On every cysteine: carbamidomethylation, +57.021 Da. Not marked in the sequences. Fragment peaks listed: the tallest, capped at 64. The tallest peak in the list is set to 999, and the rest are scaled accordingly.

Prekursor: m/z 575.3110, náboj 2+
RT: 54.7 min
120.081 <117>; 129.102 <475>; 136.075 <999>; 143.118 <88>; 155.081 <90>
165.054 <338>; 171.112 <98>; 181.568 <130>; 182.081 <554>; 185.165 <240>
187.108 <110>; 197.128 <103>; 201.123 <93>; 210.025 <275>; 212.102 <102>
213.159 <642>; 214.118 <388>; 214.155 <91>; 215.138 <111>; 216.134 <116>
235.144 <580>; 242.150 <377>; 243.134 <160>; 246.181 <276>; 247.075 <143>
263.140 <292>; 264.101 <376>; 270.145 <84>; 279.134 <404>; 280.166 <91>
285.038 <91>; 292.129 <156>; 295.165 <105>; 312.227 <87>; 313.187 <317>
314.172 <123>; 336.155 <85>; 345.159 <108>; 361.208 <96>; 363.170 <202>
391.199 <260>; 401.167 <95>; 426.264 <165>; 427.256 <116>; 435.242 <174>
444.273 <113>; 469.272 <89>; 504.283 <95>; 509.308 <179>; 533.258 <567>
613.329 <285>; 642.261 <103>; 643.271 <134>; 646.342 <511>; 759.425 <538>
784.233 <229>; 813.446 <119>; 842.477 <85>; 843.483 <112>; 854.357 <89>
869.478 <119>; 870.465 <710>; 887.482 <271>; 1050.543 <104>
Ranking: {"VYQLIGDDVK": "99%"}
Mods: none | Elemental formula: C52H84N12O17 | Monoisotopic mass: 1148.6077 Da | Error: -0.3 ppm | Matched intensity: 42% | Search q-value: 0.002 | Source protein: Vacuolar protein sorting-associated protein 29 (VPS29, Q9UBQ0) | Position in protein: 164-173 | Observed mass: 1148.607 Da | Cleavage: one end was not made by the enzyme | Residues whose order the peaks leave open: G6-D7, V9-K10
Peak assignments:
246.181 → y2
361.208 → y3
533.258 → y5
646.342 → y6
759.425 → y7
887.482 → y8
1050.543 → y9
263.140 → b2
391.199 → b3
504.283 → b4
129.102 → y1-H2O
869.478 → y8-H2O
870.465 → y8-NH3
435.242 → y8-H2O²⁺
235.144 → a2
401.167 → internal-IGDD
136.075 → immonium Y

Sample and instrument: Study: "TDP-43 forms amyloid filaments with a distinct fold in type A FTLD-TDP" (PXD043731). The sample material stems from Homo sapiens. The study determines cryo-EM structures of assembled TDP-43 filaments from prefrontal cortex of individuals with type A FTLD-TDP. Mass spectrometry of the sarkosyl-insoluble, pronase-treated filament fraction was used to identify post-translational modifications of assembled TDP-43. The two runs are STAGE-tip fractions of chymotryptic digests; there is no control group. The digest was prepared with chymotrypsin. Precursors were fragmented using HCD; instrument: Orbitrap Eclipse.